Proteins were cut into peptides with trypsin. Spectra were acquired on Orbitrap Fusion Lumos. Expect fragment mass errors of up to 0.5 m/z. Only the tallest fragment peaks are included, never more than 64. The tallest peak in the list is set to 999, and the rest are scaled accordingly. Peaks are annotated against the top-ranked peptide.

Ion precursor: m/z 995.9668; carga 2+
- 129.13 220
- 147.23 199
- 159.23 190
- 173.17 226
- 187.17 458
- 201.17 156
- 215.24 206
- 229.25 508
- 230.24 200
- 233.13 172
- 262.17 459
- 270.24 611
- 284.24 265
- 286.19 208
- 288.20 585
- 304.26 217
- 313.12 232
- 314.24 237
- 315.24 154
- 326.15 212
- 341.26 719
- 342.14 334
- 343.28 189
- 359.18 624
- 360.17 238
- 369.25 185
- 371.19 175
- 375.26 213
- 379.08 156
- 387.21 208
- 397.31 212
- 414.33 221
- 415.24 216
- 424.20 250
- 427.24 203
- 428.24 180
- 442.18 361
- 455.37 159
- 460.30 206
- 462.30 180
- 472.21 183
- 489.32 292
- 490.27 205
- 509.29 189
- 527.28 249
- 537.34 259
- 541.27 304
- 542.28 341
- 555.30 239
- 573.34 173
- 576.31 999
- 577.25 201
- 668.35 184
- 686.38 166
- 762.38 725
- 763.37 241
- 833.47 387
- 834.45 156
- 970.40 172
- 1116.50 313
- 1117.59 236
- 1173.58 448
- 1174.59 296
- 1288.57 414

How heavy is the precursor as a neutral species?
The value is 1989.919 Da, the product of (m/z − 1.00728) and 2.

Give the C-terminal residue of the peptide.
Lysine, symbol K.

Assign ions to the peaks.
m/z 129.13: y1-H2O
m/z 147.23: y1
m/z 187.17: b2
m/z 262.17: y2
m/z 288.20: b3
m/z 341.26: b4-H2O
m/z 359.18: b4
m/z 375.26: y3
m/z 462.30: a5
m/z 472.21: b5-H2O
m/z 489.32: y4
m/z 490.27: b5
m/z 573.34: b6-H2O
m/z 576.31: y5
m/z 577.25: y5 M+1
m/z 686.38: b7-H2O
m/z 762.38: y6
m/z 763.37: y6 M+1
m/z 833.47: y7
m/z 834.45: y7 M+1
m/z 1116.50: y9
m/z 1117.59: y9 M+1
m/z 1173.58: y10
m/z 1174.59: y10 M+1

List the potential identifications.
GETAMTINGPWAWSNIDK 0.99